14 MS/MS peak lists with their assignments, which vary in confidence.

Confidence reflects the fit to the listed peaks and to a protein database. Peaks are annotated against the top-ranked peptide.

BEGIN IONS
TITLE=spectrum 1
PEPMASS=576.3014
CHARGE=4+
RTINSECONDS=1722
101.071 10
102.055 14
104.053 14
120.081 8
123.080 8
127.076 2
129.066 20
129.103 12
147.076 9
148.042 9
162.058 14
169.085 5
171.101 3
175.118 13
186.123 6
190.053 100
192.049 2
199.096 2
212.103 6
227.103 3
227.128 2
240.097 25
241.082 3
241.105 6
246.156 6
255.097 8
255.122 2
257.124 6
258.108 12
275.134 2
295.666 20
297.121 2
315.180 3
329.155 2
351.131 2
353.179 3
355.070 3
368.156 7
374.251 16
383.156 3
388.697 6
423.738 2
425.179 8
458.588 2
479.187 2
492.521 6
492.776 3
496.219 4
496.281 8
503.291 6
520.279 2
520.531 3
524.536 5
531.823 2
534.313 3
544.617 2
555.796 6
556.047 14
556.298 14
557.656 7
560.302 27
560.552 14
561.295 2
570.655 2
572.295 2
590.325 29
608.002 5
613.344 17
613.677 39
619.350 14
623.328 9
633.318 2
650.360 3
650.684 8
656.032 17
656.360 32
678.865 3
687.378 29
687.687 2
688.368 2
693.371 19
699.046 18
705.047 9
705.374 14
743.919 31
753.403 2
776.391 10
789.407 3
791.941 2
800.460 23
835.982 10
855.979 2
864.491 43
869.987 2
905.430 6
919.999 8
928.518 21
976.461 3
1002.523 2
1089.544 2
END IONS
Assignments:
101.071,immonium Q
102.055,immonium E
104.053,immonium M
129.066,internal GA
162.058,a1
175.118,y1
190.053,b1
240.097,internal EQ-H2O
246.156,y2
255.097,b2-CH4SO
257.124,internal QQ
258.108,internal EQ
295.666,y5++
353.179,y6++
374.251,y3
383.156,b3-CH4SO
388.697,y7++
458.588,y12+++
496.281,y13+++
503.291,y4
557.656,y15+++
560.302,precursor-CH4SO++++
560.552,precursor-CH4SO++++ isotope
590.325,y5
619.350,y17+++
623.328,y11++
678.865,y12-NH3++
687.378,y12++
705.047,y19+++
743.919,y13++
776.391,y7
791.941,y14-NH3++
800.460,y14++
835.982,y15++
855.979,y16-NH3++
864.491,y16++
905.430,y8
919.999,y17-NH3++
928.518,y17++
976.461,y9
1089.544,y10
Ranking:
  [Acetyl]-M[Oxidation]EQQGALLKRLAEADSEKAR (prob. 99%)
Protein match: Outer dense fiber protein 2 (ODF2, Q5BJF6) | Residues: 287-306

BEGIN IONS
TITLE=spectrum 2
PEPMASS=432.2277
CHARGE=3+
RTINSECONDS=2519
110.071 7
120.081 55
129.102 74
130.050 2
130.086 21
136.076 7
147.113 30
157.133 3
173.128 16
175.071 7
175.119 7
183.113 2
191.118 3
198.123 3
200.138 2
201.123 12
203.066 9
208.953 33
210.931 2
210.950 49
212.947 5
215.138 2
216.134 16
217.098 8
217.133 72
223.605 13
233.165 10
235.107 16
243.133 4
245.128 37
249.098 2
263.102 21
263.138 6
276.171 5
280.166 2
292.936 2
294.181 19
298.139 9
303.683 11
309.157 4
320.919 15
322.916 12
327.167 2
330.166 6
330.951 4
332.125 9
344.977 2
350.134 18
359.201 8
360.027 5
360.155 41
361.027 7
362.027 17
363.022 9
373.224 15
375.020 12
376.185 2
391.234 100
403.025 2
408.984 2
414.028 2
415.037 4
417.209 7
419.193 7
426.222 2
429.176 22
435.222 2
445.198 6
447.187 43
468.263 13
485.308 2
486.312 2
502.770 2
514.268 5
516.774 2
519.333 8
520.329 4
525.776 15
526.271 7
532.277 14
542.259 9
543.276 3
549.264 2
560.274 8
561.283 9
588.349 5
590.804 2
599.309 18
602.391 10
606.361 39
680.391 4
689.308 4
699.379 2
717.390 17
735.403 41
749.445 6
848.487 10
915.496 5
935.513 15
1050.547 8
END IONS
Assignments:
120.081,immonium F
129.102,y1-H2O
130.086,y1-NH3
147.113,y1
173.128,internal SL-CO
175.071,internal DS-CO
183.113,internal SL-H2O
198.123,internal SK-H2O
201.123,internal SL
203.066,internal DS
215.138,internal LE-CO
216.134,internal SK
217.133,a2
235.107,internal FD-CO
243.133,internal LE
245.128,b2
263.102,internal FD
276.171,y2-H2O
294.181,y2
303.683,y5++
330.166,internal SLE
332.125,internal FDS-H2O
350.134,internal FDS
359.201,y6-H2O++
360.155,b3
373.224,y3-H2O
391.234,y3
419.193,a4
426.222,precursor-H2O+++
429.176,b4-H2O
447.187,b4
468.263,y8++
516.774,y9-H2O++
519.333,y4
525.776,y9++
532.277,a5
542.259,b5-H2O
560.274,b5
588.349,y5-H2O
599.309,y10++
606.361,y5
689.308,b6
717.390,y6-H2O
735.403,y6
848.487,y7
935.513,y8
1050.547,y9
Ranking:
  PFDSLESKPFK (prob. 99%)
Protein match: Condensin-2 complex subunit H2 (NCAPH2, Q6IBW4) | Residues: 322-332

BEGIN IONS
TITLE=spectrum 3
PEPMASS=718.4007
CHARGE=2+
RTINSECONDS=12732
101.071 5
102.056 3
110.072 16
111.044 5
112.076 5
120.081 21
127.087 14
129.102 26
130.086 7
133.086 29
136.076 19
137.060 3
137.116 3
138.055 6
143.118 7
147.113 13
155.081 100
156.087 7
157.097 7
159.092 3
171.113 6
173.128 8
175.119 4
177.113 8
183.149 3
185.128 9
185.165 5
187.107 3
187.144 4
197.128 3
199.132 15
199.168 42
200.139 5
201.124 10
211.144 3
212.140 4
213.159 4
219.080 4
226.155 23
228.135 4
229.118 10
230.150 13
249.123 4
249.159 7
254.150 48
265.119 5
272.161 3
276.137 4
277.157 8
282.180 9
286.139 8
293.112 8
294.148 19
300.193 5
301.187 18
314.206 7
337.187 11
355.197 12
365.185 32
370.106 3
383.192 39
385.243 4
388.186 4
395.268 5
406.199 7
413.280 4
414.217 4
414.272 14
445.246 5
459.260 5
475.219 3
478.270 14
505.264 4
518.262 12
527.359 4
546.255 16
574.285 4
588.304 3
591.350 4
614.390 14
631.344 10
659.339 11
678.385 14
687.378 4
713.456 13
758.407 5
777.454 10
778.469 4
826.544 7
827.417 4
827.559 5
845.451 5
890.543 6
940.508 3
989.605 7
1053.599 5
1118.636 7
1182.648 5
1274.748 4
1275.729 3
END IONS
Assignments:
102.056,immonium E
127.087,a2
129.102,y1-H2O
130.086,y1-NH3
136.076,immonium Y
147.113,y1
155.081,b2
157.097,internal GV
173.128,internal SI-CO
185.128,internal IA
185.165,internal LV-CO
187.107,internal VS
201.124,internal SI
213.159,internal LV
219.080,internal AM[Oxidation]
226.155,a3
229.118,internal VE
230.150,y2-CH4SO
249.159,internal YL-CO
254.150,b3
265.119,internal EY-CO
276.137,y2-H2O
277.157,internal YL
282.180,internal LVS-H2O
286.139,internal GVE
293.112,internal EY
294.148,y2
300.193,internal LVS
301.187,y3-CH4SO
314.206,internal SII
355.197,a4
365.185,y3
383.192,b4
385.243,internal SIIA
388.186,internal EYL-H2O
406.199,internal EYL
414.272,y4-CH4SO
445.246,internal IIAM[Oxidation]
478.270,y4
505.264,internal VEYL
518.262,a5
546.255,b5
591.350,y5
614.390,y6-CH4SO
631.344,a6
659.339,b6
678.385,y6
713.456,y7-CH4SO
758.407,b7
777.454,y7
826.544,y8-CH4SO
890.543,y8
940.508,b9-H2O
989.605,y9-CH4SO
1053.599,y9
1182.648,y10
Ranking:
  PGVEYLVSIIAM[Oxidation]K (prob. 99%)
Protein match: Tenascin (TNC, P24821) | Residues: 1771-1783

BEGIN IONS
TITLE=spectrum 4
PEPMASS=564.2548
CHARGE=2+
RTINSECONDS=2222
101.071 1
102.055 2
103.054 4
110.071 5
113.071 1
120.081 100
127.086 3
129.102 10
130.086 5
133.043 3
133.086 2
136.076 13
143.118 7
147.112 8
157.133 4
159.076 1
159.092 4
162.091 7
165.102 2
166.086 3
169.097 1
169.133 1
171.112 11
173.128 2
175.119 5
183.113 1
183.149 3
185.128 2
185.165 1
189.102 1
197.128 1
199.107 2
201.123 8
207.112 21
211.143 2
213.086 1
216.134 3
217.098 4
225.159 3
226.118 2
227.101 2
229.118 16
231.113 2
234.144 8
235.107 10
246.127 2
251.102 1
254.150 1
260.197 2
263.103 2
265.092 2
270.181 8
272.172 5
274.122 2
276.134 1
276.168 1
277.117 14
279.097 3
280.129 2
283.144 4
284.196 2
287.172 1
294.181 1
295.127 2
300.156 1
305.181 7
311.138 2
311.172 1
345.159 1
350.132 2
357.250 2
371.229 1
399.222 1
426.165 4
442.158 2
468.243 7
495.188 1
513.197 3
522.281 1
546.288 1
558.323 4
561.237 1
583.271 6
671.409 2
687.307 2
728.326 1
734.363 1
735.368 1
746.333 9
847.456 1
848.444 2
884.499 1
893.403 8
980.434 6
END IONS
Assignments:
120.081,immonium F
129.102,y1-H2O
130.086,y1-NH3
136.076,immonium Y
147.112,y1
159.076,internal AS
207.112,a2
216.134,y2-H2O
217.098,b2-H2O
234.144,y2
235.107,b2
251.102,internal YD-CO
279.097,internal YD
283.144,internal FY-CO
287.172,y3-H2O
305.181,y3
311.138,internal FY
350.132,internal DYA
426.165,internal FYD
442.158,internal YDY
468.243,y4
513.197,internal SFYD
583.271,y5
728.326,y6-H2O
746.333,y6
893.403,y7
980.434,y8
Ranking:
  FSFYDYASK (prob. 99%)
Protein match: BRISC complex subunit Abraxas 2 (ABRAXAS2, Q15018) | Residues: 66-74

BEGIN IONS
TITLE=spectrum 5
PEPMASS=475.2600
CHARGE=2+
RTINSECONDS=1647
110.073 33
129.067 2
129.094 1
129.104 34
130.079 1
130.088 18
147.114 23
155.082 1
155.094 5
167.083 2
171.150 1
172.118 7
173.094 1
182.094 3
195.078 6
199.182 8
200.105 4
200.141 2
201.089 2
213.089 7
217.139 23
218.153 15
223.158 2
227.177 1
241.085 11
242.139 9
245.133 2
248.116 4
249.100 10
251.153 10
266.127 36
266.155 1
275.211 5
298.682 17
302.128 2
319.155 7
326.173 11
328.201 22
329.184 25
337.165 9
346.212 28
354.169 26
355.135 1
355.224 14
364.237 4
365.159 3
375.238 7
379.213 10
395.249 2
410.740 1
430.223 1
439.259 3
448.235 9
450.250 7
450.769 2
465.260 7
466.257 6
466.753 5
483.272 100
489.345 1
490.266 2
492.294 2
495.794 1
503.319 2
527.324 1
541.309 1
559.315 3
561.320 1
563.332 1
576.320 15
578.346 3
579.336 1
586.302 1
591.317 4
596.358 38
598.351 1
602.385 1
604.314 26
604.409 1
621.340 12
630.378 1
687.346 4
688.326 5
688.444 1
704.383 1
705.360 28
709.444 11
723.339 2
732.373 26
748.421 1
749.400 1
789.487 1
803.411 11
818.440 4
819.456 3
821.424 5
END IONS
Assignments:
110.073,immonium H
129.104,y1-H2O
130.088,y1-NH3
147.114,y1
199.182,internal LL-CO
200.105,internal QA
200.141,y2-H2O
213.089,a2
218.153,y2
223.158,internal LH-CO
227.177,internal LL
241.085,b2
242.139,y4++
251.153,internal LH
266.127,internal HQ
298.682,y5++
326.173,a3
328.201,y3-H2O
329.184,y3-NH3
337.165,internal HQA
346.212,y3
354.169,b3
355.224,y6++
364.237,internal LLH
379.213,internal LHQ
410.740,y7-H2O++
450.250,internal LHQA
465.260,y4-H2O
466.257,precursor-H2O++
466.753,precursor-NH3++
483.272,y4
492.294,internal LLHQ
576.320,a5
579.336,y5-NH3
586.302,b5-H2O
596.358,y5
604.314,b5
704.383,a6
709.444,y6
732.373,b6
803.411,b7
Ranking:
  [Gln->pyro-Glu]-QELLHQAK (prob. 99%)
Protein match: Synapse-associated protein 1 (SYAP1, Q96A49) | Residues: 48-55

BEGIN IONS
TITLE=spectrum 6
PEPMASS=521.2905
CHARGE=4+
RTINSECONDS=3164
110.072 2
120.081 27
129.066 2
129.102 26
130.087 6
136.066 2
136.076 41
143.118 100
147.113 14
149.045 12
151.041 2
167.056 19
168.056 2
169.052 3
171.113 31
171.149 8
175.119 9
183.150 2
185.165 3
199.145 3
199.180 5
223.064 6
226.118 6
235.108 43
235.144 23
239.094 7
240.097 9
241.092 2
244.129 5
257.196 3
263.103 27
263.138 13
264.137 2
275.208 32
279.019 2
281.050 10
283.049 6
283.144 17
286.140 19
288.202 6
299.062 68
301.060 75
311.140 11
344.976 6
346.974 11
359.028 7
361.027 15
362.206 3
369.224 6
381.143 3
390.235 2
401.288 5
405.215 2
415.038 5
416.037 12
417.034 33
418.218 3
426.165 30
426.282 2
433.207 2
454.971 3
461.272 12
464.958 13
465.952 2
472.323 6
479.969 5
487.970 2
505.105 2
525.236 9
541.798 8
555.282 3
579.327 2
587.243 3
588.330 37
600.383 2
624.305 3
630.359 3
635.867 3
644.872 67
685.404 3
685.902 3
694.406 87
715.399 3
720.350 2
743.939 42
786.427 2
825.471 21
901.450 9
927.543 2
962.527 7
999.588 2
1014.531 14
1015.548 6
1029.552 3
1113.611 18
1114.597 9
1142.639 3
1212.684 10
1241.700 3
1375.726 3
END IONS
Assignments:
120.081,immonium F
129.102,y1-H2O
130.087,y1-NH3
136.076,immonium Y
143.118,a2
147.113,y1
171.113,b2
171.149,internal VV-CO
199.145,internal VV
235.108,internal FS
235.144,internal YV-CO
244.129,internal DK
257.196,y2-H2O
263.103,internal DF
263.138,internal YV
275.208,y2
283.144,internal FY-CO
286.140,b3
311.140,internal FY
362.206,internal YVV
390.235,y3
405.215,a4
426.165,internal DFY
426.282,internal VLGR
433.207,b4
461.272,y4
525.236,internal DFYV
579.327,y11-H2O++
588.330,y11++
635.867,y12-H2O++
644.872,y12++
685.404,y13-H2O++
685.902,y13-H2O++ isotope
694.406,y13++
743.939,y14++
825.471,y15++
962.527,y9
Ranking:
  GLDFYVVLGRPGFSIADKK (prob. 99%)
Protein match: Large ribosomal subunit protein uL5 (RPL11, P62913) | Residues: 127-145

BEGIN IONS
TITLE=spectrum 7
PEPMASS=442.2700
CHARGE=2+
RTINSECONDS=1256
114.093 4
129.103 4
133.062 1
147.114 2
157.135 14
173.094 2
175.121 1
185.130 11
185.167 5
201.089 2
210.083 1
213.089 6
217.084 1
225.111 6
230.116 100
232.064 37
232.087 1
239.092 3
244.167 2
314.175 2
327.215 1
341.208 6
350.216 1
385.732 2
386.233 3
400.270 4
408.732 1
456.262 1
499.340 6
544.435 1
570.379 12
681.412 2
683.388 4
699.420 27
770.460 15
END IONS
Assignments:
129.103,y1-H2O
147.114,y1
157.135,a2
185.130,b2
244.167,y2
314.175,b3
327.215,internal AVR
341.208,y6-H2O++
350.216,y6++
385.732,y7++
400.270,y3
456.262,internal EAVR
499.340,y4
570.379,y5
681.412,y6-H2O
699.420,y6
770.460,y7
Ranking:
  LAEAVRPK (prob. 90%)
Protein match: Synapse-associated protein 1 (SYAP1, Q96A49) | Residues: 240-247

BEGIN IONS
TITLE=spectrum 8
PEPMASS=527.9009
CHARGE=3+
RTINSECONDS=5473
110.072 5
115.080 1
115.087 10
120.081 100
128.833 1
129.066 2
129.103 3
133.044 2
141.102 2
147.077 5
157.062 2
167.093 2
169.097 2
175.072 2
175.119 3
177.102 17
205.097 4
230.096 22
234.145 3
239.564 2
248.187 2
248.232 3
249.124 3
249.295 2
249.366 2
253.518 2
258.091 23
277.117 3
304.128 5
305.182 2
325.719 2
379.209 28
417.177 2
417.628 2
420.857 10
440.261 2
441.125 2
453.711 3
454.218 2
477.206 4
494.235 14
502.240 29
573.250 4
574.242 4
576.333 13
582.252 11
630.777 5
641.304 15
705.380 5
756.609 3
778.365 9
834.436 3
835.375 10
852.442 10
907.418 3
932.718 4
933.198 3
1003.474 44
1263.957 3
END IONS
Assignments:
110.072,immonium H
120.081,immonium F
129.066,internal AG
133.044,immonium C(cam)
141.102,internal PA-CO
147.077,a2
157.062,b2-H2O
169.097,internal PA
175.072,b2
175.119,y1
177.102,internal GF-CO
205.097,internal GF
230.096,internal PC[Carbamidomethyl]-CO
258.091,internal PC[Carbamidomethyl]
304.128,b3-H2O
379.209,y3
420.857,y11+++
453.711,y8++
477.206,y4-NH3
494.235,y4
502.240,y9++
582.252,y10++
630.777,y11++
641.304,y5
778.365,y6
835.375,y7
1003.474,y9
Ranking:
  SSFPC[Carbamidomethyl]PAGHFN[Deamidated]GFR (prob. 99%)
Protein match: Galectin-3-binding protein (LGALS3BP, Q08380) | Residues: 557-570

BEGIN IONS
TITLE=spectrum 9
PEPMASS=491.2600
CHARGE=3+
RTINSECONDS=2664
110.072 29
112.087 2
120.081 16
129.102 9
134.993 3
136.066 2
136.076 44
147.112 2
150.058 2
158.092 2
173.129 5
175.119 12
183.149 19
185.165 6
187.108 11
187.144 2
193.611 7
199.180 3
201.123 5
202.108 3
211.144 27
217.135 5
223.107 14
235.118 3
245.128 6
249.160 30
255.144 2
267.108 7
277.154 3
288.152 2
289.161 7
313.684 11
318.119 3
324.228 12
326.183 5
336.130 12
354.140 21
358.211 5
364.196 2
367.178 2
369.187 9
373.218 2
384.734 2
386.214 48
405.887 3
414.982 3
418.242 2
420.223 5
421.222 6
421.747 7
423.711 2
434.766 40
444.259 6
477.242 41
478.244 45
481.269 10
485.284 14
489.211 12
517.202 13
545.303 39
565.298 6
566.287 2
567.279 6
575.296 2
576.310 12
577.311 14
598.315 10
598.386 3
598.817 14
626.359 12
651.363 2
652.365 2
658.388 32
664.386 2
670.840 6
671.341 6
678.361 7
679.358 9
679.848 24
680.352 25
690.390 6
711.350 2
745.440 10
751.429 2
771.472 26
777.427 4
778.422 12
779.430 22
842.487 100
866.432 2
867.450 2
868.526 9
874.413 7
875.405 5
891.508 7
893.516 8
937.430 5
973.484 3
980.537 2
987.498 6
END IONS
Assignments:
110.072,immonium H
112.087,immonium R-NH3
120.081,immonium F
136.076,immonium Y
158.092,y1-NH3
175.119,y1
193.611,y4++
249.160,a2
277.154,b2
289.161,y3
336.130,internal SEH-H2O
354.140,internal SEH
358.211,internal PFI
369.187,y4-NH3
373.218,y7++
386.214,y4
421.747,y8++
485.284,y5
517.202,internal YSEH
598.315,y11++
598.817,y11++ isotope
670.840,y12-H2O++
671.341,y12-H2O++ isotope
679.848,y12++
680.352,y12++ isotope
745.440,y7
842.487,y8
874.413,b7
987.498,b8
Ranking:
  IYSEHPFIVPGGR (prob. 99%)
Protein match: Trehalase (TREH, O43280) | Residues: 156-168

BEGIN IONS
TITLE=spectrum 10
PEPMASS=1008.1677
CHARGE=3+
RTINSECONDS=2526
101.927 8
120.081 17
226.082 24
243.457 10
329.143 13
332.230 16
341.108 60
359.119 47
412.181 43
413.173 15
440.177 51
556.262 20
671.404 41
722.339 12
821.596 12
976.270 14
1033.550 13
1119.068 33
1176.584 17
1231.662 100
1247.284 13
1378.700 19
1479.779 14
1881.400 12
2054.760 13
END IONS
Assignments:
120.081,immonium F
226.082,b2-H2O
329.143,internal NDV
332.230,y3
341.108,b3-H2O
359.119,b3
440.177,b4-H2O
556.262,internal PISEE
671.404,y6
1033.550,y10
1119.068,y21++
1231.662,y12
1479.779,y14
Ranking:
  ENDVLTNPISEETTTFPTGGFTPEIGKK (prob. 90%)
Protein match: Sperm equatorial segment protein 1 (SPESP1, Q6UW49) | Residues: 86-113

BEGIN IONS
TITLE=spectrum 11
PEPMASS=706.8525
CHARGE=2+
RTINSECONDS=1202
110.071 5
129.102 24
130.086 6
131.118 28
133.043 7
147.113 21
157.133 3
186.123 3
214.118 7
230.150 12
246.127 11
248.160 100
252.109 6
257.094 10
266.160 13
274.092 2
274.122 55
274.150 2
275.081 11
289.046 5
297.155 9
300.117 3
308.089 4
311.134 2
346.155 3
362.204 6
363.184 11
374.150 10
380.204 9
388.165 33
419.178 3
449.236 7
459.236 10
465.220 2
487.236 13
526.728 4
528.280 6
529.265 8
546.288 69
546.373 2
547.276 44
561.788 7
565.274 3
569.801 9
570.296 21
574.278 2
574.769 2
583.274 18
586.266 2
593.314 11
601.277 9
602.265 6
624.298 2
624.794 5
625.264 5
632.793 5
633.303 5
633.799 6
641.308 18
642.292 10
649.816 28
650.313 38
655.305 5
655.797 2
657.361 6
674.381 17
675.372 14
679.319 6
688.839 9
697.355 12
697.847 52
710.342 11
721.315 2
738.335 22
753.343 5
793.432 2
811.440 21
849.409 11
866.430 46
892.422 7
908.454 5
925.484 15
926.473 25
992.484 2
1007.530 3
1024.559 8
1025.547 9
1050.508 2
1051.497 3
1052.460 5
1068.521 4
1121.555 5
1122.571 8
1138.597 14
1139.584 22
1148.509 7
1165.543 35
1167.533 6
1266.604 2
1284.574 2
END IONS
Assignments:
110.071,immonium H
129.102,y1-H2O
130.086,y1-NH3
133.043,immonium C(cam)
147.113,y1
186.123,internal NV-CO
214.118,internal NV
230.150,y2-H2O
246.127,a2
248.160,y2
266.160,internal HK
274.122,b2
275.081,internal C[Carbamidomethyl]N
362.204,y3
374.150,internal C[Carbamidomethyl]NV
388.165,b3
449.236,y4
459.236,a4
487.236,b4
528.280,y5-H2O
529.265,y5-NH3
546.288,y5
561.788,y10-NH3++
570.296,y10++
574.278,b10-H2O++
574.769,b10-NH3++
583.274,b10++
602.265,b5
624.794,b11-H2O++
633.799,b11++
641.308,y11-H2O++
650.313,y11++
657.361,y6-NH3
674.381,y6
697.847,precursor-H2O++
721.315,b6-H2O
793.432,y7-H2O
811.440,y7
849.409,b7-H2O
908.454,y8-H2O
926.473,y8
1007.530,y9-H2O
1025.547,y9
1051.497,b9
1121.555,y10-H2O
1122.571,y10-NH3
1139.584,y10
1148.509,b10-NH3
1165.543,b10
1266.604,b11
Ranking:
  IC[Carbamidomethyl]NVN[Deamidated]HKPSNTK (prob. 90%)

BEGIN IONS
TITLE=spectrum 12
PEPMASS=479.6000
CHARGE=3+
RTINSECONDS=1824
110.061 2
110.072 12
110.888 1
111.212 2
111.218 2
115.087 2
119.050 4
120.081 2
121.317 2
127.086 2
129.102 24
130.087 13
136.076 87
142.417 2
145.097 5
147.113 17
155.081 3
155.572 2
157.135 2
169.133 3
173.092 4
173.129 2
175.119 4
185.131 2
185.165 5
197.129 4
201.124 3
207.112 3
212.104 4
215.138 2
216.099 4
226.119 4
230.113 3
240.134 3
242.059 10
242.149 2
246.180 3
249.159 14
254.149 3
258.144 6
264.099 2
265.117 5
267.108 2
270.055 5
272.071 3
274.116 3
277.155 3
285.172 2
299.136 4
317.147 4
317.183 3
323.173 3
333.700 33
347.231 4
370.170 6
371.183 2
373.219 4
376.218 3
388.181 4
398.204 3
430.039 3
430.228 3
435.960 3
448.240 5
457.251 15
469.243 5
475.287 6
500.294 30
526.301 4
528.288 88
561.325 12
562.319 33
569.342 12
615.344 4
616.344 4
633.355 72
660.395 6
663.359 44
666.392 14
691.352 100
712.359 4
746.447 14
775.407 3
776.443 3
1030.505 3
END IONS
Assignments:
129.102,y1-H2O
130.087,y1-NH3
136.076,immonium Y
145.097,internal AT-CO
147.113,y1
155.081,internal AT-H2O
173.092,internal AT
173.129,internal TV-CO
201.124,internal TV
212.104,internal QT-H2O
216.099,internal SQ
230.113,internal QT
246.180,y2
249.159,internal YI-CO
277.155,internal YI
299.136,internal SQT-H2O
317.147,internal SQT
317.183,y6++
347.231,y3
388.181,internal ASQT
457.251,b5
475.287,y4
500.294,a6
528.288,b6
562.319,y5
615.344,y6-H2O
633.355,y6
663.359,a7
691.352,b7
746.447,y7
Ranking:
  RATAGAYIASQTVK (prob. 99%)
Protein match: Proteasome subunit beta type-5 (PSMB5, P28074) | Residues: 78-91

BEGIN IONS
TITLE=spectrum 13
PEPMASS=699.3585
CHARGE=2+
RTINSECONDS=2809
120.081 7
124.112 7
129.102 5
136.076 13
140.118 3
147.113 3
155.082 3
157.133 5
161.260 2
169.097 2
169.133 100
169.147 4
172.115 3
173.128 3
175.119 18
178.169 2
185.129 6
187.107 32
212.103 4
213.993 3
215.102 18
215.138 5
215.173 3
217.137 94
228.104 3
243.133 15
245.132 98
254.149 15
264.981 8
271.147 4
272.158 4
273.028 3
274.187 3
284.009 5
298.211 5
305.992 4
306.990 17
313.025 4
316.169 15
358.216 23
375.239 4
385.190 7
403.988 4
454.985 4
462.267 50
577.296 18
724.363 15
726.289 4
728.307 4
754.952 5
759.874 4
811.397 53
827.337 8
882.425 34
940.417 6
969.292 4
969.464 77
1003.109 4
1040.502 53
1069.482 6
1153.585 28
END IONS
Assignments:
120.081,immonium F
157.133,internal LA-CO
175.119,y1
185.129,internal LA
217.137,a2
245.132,b2
254.149,internal LAS-H2O
272.158,internal LAS
274.187,y2
316.169,internal MLA
358.216,b3
375.239,y3
462.267,y4
577.296,y5
724.363,y6
811.397,y7
882.425,y8
969.464,y9
1040.502,y10
1153.585,y11
Ranking:
  LMLASASFDSTVR (prob. 50%)
  IMLASASFDSTVR (prob. 50%)

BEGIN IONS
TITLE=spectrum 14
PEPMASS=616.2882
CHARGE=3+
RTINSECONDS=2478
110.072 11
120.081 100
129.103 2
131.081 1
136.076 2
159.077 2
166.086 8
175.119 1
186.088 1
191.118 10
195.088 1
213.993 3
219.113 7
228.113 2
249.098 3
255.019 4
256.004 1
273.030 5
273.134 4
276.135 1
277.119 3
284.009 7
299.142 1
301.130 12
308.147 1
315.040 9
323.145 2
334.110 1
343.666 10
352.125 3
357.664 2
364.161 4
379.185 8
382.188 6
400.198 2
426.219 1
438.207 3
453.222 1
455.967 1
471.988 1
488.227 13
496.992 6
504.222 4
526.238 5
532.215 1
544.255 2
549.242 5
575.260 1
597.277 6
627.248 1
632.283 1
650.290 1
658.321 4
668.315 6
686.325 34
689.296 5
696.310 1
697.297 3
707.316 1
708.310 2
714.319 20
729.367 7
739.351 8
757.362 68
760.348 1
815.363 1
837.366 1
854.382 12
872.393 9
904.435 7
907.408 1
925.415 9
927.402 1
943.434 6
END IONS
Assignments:
110.072,immonium H
120.081,immonium F
131.081,internal SA-CO
136.076,immonium Y
159.077,internal SA
166.086,y1
186.088,internal GQ
191.118,internal AF-CO
195.088,internal HG
219.113,internal AF
273.134,a2
276.135,y2-H2O
277.119,y2-NH3
299.142,b6-H2O++
301.130,b2
308.147,b6++
323.145,internal HGQ
343.666,b7++
357.664,y6++
364.161,internal PEH
379.185,b8++
382.188,b3-H2O
400.198,b3
488.227,y4
526.238,b5-H2O
544.255,b5
549.242,internal PEHGQ
597.277,b6-H2O
668.315,b7-H2O
686.325,b7
696.310,y6-H2O
697.297,y6-NH3
714.319,y6
729.367,a8
739.351,b8-H2O
757.362,b8
815.363,y7
854.382,y8-H2O
872.393,y8
904.435,b9
925.415,y9-H2O
943.434,y9
Ranking:
  HYVGSAAAFAGTPEHGQF (prob. 99%)
Protein match: G protein pathway suppressor 2 (GPS2, Q13227) | Residues: 163-180

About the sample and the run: Sampled organism(s): Homo sapiens. Fragmentation technique: HCD.